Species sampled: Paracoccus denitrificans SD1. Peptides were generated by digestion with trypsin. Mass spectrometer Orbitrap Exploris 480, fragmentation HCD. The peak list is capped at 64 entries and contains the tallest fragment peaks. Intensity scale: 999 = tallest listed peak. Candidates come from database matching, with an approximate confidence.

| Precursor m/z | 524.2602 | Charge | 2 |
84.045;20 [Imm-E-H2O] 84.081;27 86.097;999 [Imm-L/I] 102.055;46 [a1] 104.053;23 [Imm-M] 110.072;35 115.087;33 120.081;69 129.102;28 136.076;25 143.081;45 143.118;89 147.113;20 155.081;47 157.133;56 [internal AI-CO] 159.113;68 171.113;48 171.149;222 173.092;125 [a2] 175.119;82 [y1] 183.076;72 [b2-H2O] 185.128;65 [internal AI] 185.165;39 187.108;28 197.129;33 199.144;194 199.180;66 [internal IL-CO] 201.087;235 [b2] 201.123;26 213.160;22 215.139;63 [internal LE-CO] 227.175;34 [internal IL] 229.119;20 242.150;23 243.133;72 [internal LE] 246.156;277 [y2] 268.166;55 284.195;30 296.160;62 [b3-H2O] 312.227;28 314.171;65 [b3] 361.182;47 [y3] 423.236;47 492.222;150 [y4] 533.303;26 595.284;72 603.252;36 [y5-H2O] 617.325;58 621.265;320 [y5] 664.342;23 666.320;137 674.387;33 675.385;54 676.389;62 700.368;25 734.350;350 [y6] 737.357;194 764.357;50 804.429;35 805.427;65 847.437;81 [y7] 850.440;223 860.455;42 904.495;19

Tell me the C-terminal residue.
Arginine, R.

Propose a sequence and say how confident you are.
1) EAILEMDAR (firm, 99%)
Further peaks fit a co-eluting peptide: VVIAAGDTFR (2+, m/z 524.79): b2 199.144, b3 312.227, y3 423.236, y5 595.284, y6 666.320, y7 737.357, y8 850.440